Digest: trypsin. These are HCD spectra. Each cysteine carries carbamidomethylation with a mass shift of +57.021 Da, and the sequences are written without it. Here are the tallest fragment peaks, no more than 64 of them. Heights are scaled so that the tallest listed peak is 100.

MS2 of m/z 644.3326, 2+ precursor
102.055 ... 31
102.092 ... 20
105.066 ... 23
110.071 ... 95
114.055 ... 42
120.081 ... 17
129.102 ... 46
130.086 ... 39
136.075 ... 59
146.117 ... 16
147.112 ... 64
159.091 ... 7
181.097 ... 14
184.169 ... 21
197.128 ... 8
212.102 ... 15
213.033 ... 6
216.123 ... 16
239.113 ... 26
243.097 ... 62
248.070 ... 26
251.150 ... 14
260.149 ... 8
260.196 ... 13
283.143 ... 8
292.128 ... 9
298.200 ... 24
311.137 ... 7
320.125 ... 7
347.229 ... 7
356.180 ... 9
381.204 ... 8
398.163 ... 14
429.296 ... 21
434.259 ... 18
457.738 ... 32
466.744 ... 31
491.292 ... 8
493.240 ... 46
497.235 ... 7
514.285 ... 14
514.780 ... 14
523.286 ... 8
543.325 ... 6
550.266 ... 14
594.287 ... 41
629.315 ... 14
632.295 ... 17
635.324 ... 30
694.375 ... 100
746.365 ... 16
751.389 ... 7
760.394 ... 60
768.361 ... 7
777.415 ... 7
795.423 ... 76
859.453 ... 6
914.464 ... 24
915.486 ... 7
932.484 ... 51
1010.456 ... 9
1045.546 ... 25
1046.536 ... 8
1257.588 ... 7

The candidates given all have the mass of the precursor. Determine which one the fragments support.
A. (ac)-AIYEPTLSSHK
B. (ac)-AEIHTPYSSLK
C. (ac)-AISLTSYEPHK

Answer: B ((ac)-AEIHTPYSSLK). Looking at matched b and y ions, we get 2 for A, 14 for B and 2 for C.

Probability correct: 0.99
Peaks accounted for:
147.112 y1 +K
260.196 y2 +L
347.229 y3 +S
434.259 y4 +S
694.375 y6 +PY
795.423 y7 +T
932.484 y8 +H
466.744 y8^2
523.286 y9^2 +I
114.055 b1 +(ac)-A
243.097 b2 +E
356.180 b3 +I
493.240 b4 +H
594.287 b5 +T
129.102 y1-H2O
130.086 y1-NH3
777.415 y7-H2O
914.464 y8-H2O
457.738 y8-H2O^2
514.285 y9-H2O^2
1010.456 b9-H2O
635.324 precursor-H2O^2
239.113 internal HT
251.150 internal IH
102.055 immonium E
110.071 immonium H
136.075 immonium Y